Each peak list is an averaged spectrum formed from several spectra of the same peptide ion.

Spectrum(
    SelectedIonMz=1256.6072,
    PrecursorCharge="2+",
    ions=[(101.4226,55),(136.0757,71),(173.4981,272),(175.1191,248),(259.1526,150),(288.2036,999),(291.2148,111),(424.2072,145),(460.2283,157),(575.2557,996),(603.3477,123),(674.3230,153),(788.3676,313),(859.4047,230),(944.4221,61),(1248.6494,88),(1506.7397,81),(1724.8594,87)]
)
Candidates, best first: {"(itraq4)-NSNDVNAFEEELQFQTVDLR": "secure"}
Modified residues: an iTRAQ 4-plex tag on the N-terminus | Monoisotopic mass: 2511.1999 Da | Share of listed intensity explained: 80% | Bond coverage: 9 of 19 | Residues the ladder does not order: S2-N3, F8-Q15, T16-D18
Peaks accounted for:
175.1191	y(1)
259.1526	b(1)
288.2036	y(2)
460.2283	b(3)
575.2557	b(4)
603.3477	y(5)
674.3230	b(5)
788.3676	b(6)
859.4047	b(7)
1724.8594	y(14)

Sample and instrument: Sample from Plasmodium falciparum. Note that fragmentation was by HCD.